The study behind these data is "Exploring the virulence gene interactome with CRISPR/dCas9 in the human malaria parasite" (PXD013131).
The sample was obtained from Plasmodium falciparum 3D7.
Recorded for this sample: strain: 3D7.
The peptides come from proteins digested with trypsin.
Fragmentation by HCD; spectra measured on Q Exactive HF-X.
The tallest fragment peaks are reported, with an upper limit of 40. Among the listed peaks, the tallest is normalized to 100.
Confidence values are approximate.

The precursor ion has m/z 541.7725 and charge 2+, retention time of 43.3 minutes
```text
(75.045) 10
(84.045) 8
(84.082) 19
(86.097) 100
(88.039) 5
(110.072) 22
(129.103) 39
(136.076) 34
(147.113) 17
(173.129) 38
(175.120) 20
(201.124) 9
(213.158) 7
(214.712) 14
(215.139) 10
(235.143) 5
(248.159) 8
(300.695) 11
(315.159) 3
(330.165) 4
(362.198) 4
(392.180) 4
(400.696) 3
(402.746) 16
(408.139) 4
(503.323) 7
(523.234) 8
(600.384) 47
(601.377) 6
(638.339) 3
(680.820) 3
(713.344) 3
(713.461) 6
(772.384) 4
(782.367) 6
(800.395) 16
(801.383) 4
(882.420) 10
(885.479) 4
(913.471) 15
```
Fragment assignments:
  147.113 y1 +K
  248.159 y2 +T
  362.198 y3 +N
  638.339 y5 +YI
  882.420 y7 +DE
  201.124 b2 +SI
  129.103 y1-H2O
  173.129 a2
  408.139 internal-DEY
  84.045 Imm-E-H2O
  84.082 Imm-K-NH3
  86.097 Imm-L/I
  88.039 Imm-D
  136.076 Imm-Y
Possible sequences:
  SIDEYINTK - 98%
Modified residues: none
Chemical formula: C47H75N11O18
Calculated mass: 1081.5292 Da
Bond coverage: 5 of 8
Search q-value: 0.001
Neutral mass: 1081.530 Da